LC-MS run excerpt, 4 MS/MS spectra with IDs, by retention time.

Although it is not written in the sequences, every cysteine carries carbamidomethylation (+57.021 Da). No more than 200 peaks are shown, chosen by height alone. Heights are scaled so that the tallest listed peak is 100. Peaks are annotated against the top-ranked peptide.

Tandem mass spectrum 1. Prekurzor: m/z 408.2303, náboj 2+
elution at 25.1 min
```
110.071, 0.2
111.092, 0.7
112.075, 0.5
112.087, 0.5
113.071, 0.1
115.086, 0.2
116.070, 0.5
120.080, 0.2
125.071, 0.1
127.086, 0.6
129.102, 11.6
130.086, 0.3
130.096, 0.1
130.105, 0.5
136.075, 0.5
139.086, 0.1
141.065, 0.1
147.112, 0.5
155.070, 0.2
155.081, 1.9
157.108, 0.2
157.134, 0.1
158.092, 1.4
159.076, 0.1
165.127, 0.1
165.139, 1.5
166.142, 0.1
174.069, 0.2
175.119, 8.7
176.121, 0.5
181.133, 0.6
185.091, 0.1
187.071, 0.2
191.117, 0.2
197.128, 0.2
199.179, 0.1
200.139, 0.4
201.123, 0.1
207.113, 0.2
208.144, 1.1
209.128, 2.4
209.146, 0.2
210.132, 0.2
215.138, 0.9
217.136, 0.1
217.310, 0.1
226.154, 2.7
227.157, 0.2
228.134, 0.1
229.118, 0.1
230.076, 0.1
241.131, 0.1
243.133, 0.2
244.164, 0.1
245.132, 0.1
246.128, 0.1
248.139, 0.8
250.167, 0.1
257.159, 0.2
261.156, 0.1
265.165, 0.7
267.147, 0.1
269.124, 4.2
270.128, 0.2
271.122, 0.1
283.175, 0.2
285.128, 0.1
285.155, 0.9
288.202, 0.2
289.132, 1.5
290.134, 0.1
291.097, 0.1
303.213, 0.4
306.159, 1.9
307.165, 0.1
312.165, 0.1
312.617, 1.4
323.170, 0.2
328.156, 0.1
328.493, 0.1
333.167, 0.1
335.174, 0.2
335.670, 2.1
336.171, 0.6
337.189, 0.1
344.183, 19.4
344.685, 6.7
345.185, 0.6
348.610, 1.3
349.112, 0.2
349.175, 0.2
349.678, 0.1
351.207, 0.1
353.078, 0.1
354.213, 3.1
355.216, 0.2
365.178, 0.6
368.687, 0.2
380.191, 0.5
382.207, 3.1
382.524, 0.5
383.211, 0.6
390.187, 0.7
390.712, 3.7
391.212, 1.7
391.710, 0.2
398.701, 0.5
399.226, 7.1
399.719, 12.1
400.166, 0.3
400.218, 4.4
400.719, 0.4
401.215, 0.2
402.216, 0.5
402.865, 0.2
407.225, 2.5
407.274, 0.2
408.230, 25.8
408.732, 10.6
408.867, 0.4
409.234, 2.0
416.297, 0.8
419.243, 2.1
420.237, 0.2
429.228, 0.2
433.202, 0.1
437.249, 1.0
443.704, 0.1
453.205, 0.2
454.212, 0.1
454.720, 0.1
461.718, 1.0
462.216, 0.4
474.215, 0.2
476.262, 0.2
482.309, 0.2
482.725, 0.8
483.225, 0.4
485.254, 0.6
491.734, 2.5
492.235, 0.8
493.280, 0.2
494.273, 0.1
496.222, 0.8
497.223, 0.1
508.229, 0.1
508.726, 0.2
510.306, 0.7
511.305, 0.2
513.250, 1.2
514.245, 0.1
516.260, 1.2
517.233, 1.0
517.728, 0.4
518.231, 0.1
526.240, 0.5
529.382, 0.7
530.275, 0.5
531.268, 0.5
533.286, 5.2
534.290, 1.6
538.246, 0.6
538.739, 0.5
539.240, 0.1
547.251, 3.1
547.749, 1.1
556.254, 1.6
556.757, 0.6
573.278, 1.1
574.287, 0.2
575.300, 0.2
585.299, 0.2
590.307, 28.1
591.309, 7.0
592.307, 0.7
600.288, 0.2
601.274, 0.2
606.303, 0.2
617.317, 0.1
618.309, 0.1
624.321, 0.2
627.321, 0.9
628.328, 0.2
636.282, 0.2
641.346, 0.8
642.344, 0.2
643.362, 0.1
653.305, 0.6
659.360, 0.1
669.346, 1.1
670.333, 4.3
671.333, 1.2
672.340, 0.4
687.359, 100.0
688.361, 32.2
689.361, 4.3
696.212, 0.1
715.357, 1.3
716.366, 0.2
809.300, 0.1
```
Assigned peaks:
| m/z | ion |
|---|---|
| 175.119 | y1 +R |
| 306.159 | y2 +M |
| 419.243 | y3 +I |
| 533.286 | y4 +N |
| 267.147 | y4^2 |
| 590.307 | y5 +G |
| 687.359 | y6 +P |
| 344.183 | y6^2 |
| 226.154 | b2 +KP |
| 283.175 | b3 +G |
| 510.306 | b5 +NI |
| 641.346 | b6 +M |
| 157.108 | y1-H2O |
| 158.092 | y1-NH3 |
| 289.132 | y2-NH3 |
| 402.216 | y3-NH3 |
| 516.260 | y4-NH3 |
| 573.278 | y5-NH3 |
| 670.333 | y6-NH3 |
| 335.670 | y6-NH3^2 |
| 208.144 | b2-H2O |
| 209.128 | b2-NH3 |
| 265.165 | b3-H2O |
| 380.191 | b4-NH3 |
| 493.280 | b5-NH3 |
| 624.321 | b6-NH3 |
| 482.309 | a5 |
| 399.226 | prec-H2O^2 |
| 399.719 | prec-NH3^2 |
| 408.230 | prec^2 |
| 127.086 | internal-PG-CO |
| 155.081 | internal-PG |
| 200.139 | internal-NI-CO |
| 217.136 | internal-IM-CO |
| 228.134 | internal-NI |
| 245.132 | internal-IM |
| 269.124 | internal-PGN |
| 285.155 | internal-GNI |
| 382.207 | internal-PGNI |
| 513.250 | internal-PGNIM |
| 112.087 | R-NH3 immonium |
| 176.121 | y1 M+1 |
| 209.146 | b2-H2O M+1 |
| 210.132 | b2-NH3 M+1 |
| 227.157 | b2 M+1 |
| 270.128 | internal-PGN M+1 |
| 290.134 | y2-NH3 M+1 |
| 307.165 | y2 M+1 |
| 336.171 | y6-NH3^2 M+1 |
| 344.685 | y6^2 M+1 |
| 345.185 | y6^2 M+2 |
| 383.211 | internal-PGNI M+1 |
| 400.218 | prec-NH3^2 M+1 |
| 400.719 | prec-NH3^2 M+2 |
| 408.732 | prec^2 M+1 |
| 409.234 | prec^2 M+2 |
| 511.305 | b5 M+1 |
| 534.290 | y4 M+1 |
| 574.287 | y5-NH3 M+1 |
| 591.309 | y5 M+1 |
| 592.307 | y5 M+2 |
| 642.344 | b6 M+1 |
| 671.333 | y6-NH3 M+1 |
| 672.340 | y6-NH3 M+2 |
| 688.361 | y6 M+1 |
| 689.361 | y6 M+2 |
Proposed sequence: KPGNIMR
Estimated probability: 0.99
Mods: none; Error: -2.8 ppm; Precursor neutral mass: 814.446 Da; Order taken from the database: none

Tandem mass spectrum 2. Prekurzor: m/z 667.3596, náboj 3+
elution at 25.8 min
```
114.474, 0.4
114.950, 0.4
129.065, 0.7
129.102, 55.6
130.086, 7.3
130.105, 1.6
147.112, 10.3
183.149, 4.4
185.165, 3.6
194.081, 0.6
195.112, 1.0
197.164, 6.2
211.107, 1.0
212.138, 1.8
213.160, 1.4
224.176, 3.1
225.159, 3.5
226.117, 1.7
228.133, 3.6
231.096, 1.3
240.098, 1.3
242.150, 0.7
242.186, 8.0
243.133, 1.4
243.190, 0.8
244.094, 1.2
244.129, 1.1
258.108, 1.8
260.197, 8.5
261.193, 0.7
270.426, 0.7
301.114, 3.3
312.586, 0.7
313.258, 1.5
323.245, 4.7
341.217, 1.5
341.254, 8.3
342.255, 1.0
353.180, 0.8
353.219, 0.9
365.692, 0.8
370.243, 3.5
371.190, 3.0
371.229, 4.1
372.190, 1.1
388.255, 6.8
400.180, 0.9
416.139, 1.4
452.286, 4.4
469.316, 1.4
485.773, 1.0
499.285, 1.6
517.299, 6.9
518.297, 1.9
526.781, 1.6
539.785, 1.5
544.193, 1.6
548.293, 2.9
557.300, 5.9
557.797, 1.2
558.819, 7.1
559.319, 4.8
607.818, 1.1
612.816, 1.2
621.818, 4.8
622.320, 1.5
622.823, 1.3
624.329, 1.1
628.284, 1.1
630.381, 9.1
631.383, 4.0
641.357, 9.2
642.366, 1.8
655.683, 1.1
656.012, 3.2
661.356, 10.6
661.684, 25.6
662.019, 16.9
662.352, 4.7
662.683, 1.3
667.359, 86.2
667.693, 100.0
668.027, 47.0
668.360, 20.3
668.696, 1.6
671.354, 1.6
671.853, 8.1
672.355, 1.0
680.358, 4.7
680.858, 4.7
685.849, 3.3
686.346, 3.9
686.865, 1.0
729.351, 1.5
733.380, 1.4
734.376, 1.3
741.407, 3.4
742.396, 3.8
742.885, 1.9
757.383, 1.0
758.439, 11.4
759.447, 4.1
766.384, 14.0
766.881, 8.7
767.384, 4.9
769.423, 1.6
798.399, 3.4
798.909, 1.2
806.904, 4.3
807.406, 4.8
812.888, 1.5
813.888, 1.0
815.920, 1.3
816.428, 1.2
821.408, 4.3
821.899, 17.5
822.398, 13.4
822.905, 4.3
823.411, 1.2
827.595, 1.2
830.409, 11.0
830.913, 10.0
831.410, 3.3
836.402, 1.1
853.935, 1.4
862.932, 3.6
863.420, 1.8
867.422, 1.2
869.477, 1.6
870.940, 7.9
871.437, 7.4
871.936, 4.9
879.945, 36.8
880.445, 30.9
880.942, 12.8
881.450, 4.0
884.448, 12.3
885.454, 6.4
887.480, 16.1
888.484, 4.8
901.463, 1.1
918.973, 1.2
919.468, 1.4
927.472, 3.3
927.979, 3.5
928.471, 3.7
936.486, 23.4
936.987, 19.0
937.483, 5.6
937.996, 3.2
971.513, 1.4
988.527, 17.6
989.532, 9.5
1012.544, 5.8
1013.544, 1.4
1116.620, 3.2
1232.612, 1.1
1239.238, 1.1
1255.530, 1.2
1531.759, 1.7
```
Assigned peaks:
| m/z | ion |
|---|---|
| 147.112 | y1 +K |
| 260.197 | y2 +L |
| 388.255 | y3 +Q |
| 517.299 | y4 +E |
| 630.381 | y5 +L |
| 758.439 | y6 +Q |
| 887.480 | y7 +E |
| 988.527 | y8 +T |
| 1116.620 | y9 +K |
| 558.819 | y9^2 |
| 680.358 | y11^2 +QD |
| 1531.759 | y13 +GD |
| 766.384 | y13^2 |
| 830.409 | y14^2 +Q |
| 879.945 | y15^2 +V |
| 936.486 | y16^2 +L |
| 242.186 | b2 +KL |
| 341.254 | b3 +V |
| 469.316 | b4 +Q |
| 641.357 | b6 +GD |
| 769.423 | b7 +Q |
| 884.448 | b8 +D |
| 1012.544 | b9 +K |
| 557.300 | b10^2 +T |
| 621.818 | b11^2 +E |
| 685.849 | b12^2 +Q |
| 742.396 | b13^2 +L |
| 806.904 | b14^2 +E |
| 870.940 | b15^2 +Q |
| 927.472 | b16^2 +L |
| 129.102 | y1-H2O |
| 130.086 | y1-NH3 |
| 370.243 | y3-H2O |
| 371.229 | y3-NH3 |
| 499.285 | y4-H2O |
| 741.407 | y6-NH3 |
| 869.477 | y7-H2O |
| 971.513 | y8-NH3 |
| 607.818 | y10-NH3^2 |
| 671.354 | y11-H2O^2 |
| 671.853 | y11-NH3^2 |
| 729.351 | y12-NH3^2 |
| 757.383 | y13-H2O^2 |
| 821.408 | y14-H2O^2 |
| 821.899 | y14-NH3^2 |
| 224.176 | b2-H2O |
| 225.159 | b2-NH3 |
| 323.245 | b3-H2O |
| 452.286 | b4-NH3 |
| 624.329 | b6-NH3 |
| 867.422 | b8-NH3 |
| 548.293 | b10-H2O^2 |
| 612.816 | b11-H2O^2 |
| 733.380 | b13-H2O^2 |
| 798.399 | b14-NH3^2 |
| 918.973 | b16-NH3^2 |
| 313.258 | a3 |
| 661.356 | prec-H2O^3 |
| 661.684 | prec-NH3^3 |
| 667.359 | prec^3 |
| 185.165 | internal-LV-CO |
| 213.160 | internal-LV |
| 228.133 | internal-VQ |
| 231.096 | internal-TE |
| 240.098 | internal-EQ-H2O |
| 242.150 | internal-QL |
| 243.133 | internal-LE |
| 244.094 | internal-DQ |
| 244.129 | internal-DK |
| 258.108 | internal-EQ |
| 301.114 | internal-QGD |
| 341.217 | internal-LVQ |
| 353.180 | internal-EQL-H2O |
| 371.190 | internal-EQL |
| 400.180 | internal-VQGD |
| 416.139 | internal-GDQD |
| 130.105 | y1-H2O M+1 |
| 243.190 | b2 M+1 |
| 342.255 | b3 M+1 |
| 372.190 | internal-EQL M+1 |
| 518.297 | y4 M+1 |
| 557.797 | b10^2 M+1 |
| 559.319 | y9^2 M+1 |
| 622.320 | b11^2 M+1 |
| 622.823 | b11^2 M+2 |
| 631.383 | y5 M+1 |
| 662.019 | prec-NH3^3 M+1 |
| 662.352 | prec-NH3^3 M+2 |
| 662.683 | prec-NH3^3 M+3 |
| 667.693 | prec^3 M+1 |
| 668.027 | prec^3 M+2 |
| 668.360 | prec^3 M+3 |
| 672.355 | y11-NH3^2 M+1 |
| 680.858 | y11^2 M+1 |
| 686.346 | b12^2 M+1 |
| 759.447 | y6 M+1 |
| 766.881 | y13^2 M+1 |
| 767.384 | y13^2 M+2 |
| 807.406 | b14^2 M+1 |
| 822.398 | y14-NH3^2 M+1 |
| 822.905 | y14-NH3^2 M+2 |
| 823.411 | y14-NH3^2 M+3 |
| 830.913 | y14^2 M+1 |
| 831.410 | y14^2 M+2 |
| 871.437 | b15^2 M+1 |
| 871.936 | b15^2 M+2 |
| 880.445 | y15^2 M+1 |
| 880.942 | y15^2 M+2 |
| 881.450 | y15^2 M+3 |
| 885.454 | b8 M+1 |
| 888.484 | y7 M+1 |
| 919.468 | b16-NH3^2 M+1 |
| 927.979 | b16^2 M+1 |
| 936.987 | y16^2 M+1 |
| 937.483 | y16^2 M+2 |
| 989.532 | y8 M+1 |
| 1013.544 | b9 M+1 |
Proposed sequence: KLVQGDQDKTEQLEQLK
Estimated probability: 0.99
Mods: none; Error: -0.8 ppm; Precursor neutral mass: 1999.057 Da; Order taken from the database: G5-D6

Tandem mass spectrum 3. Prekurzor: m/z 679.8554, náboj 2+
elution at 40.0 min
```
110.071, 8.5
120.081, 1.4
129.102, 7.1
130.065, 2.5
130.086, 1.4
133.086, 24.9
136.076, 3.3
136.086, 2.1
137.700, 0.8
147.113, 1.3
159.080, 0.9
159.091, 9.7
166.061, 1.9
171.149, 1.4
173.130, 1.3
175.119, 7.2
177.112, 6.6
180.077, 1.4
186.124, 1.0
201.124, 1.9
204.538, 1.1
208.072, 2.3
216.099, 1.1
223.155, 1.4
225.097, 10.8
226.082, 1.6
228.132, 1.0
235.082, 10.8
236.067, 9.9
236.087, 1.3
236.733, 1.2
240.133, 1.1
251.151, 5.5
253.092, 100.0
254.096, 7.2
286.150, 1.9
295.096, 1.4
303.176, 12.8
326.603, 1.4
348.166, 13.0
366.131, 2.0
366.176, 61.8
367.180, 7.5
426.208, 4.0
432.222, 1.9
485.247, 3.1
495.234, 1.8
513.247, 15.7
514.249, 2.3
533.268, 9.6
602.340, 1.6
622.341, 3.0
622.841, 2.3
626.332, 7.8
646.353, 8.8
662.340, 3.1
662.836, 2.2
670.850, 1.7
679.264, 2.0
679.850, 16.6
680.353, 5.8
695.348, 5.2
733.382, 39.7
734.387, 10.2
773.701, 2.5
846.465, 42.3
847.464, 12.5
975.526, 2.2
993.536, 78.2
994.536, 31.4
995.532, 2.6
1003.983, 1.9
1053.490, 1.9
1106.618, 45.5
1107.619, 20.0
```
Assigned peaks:
| m/z | ion |
|---|---|
| 175.119 | y1 +R |
| 303.176 | y2 +Q |
| 432.222 | y3 +E |
| 533.268 | y4 +T |
| 646.353 | y5 +L |
| 733.382 | y6 +S |
| 846.465 | y7 +L |
| 993.536 | y8 +F |
| 1106.618 | y9 +L |
| 622.341 | y10^2 +H |
| 253.092 | b2 +DH |
| 366.176 | b3 +L |
| 513.247 | b4 +F |
| 626.332 | b5 +L |
| 286.150 | y2-NH3 |
| 975.526 | y8-H2O |
| 235.082 | b2-H2O |
| 348.166 | b3-H2O |
| 495.234 | b4-H2O |
| 695.348 | b6-H2O |
| 225.097 | a2 |
| 485.247 | a4 |
| 670.850 | prec-H2O^2 |
| 173.130 | internal-LS-CO |
| 201.124 | internal-LS |
| 223.155 | internal-HL-CO |
| 251.151 | internal-HL |
| 110.071 | H immonium |
| 120.081 | F immonium |
| 236.087 | b2-H2O M+1 |
| 254.096 | b2 M+1 |
| 367.180 | b3 M+1 |
| 514.249 | b4 M+1 |
| 622.841 | y10^2 M+1 |
| 734.387 | y6 M+1 |
| 847.464 | y7 M+1 |
| 994.536 | y8 M+1 |
| 995.532 | y8 M+2 |
| 1107.619 | y9 M+1 |
Proposed sequence: DHLFLSLTEQR
Estimated probability: 0.99
Mods: none; Error: -2.0 ppm; Precursor neutral mass: 1357.696 Da; Order taken from the database: none

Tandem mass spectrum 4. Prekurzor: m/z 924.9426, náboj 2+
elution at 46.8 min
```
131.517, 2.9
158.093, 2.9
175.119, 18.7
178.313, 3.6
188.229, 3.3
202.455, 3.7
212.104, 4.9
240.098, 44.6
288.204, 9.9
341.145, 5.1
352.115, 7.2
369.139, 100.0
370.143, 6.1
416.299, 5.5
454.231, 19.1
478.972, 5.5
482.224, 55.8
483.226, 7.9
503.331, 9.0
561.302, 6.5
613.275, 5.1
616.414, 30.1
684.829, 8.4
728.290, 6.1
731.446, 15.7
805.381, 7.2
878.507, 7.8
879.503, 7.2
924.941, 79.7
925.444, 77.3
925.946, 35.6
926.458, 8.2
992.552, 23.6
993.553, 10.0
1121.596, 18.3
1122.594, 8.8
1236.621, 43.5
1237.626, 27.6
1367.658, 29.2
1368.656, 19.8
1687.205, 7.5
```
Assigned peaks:
| m/z | ion |
|---|---|
| 288.204 | y2 +RL |
| 416.299 | y3 +K |
| 503.331 | y4 +S |
| 616.414 | y5 +L |
| 731.446 | y6 +D |
| 878.507 | y7 +F |
| 992.552 | y8 +N |
| 1121.596 | y9 +E |
| 561.302 | y9^2 |
| 1236.621 | y10 +D |
| 1367.658 | y11 +M |
| 240.098 | b2 +(-17.03)-QQ |
| 369.139 | b3 +E |
| 482.224 | b4 +L |
| 728.290 | b6 +MD |
| 352.115 | b3-NH3 |
| 212.104 | a2 |
| 341.145 | a3 |
| 454.231 | a4 |
| 924.941 | prec^2 |
| 370.143 | b3 M+1 |
| 483.226 | b4 M+1 |
| 879.503 | y7 M+1 |
| 925.444 | prec^2 M+1 |
| 925.946 | prec^2 M+2 |
| 993.553 | y8 M+1 |
| 1122.594 | y9 M+1 |
| 1237.626 | y10 M+1 |
| 1368.656 | y11 M+1 |
Proposed sequence: (-17.03)-QQELMDENFDLSKRL
Estimated probability: 0.99
Mods: cyclisation to pyroglutamate on the N-terminus; Error: -0.9 ppm; Precursor neutral mass: 1847.871 Da; Order taken from the database: Q1-Q2, R14-L15

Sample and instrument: The sample under study is from Homo sapiens. Tandem mass spectra were obtained by HCD.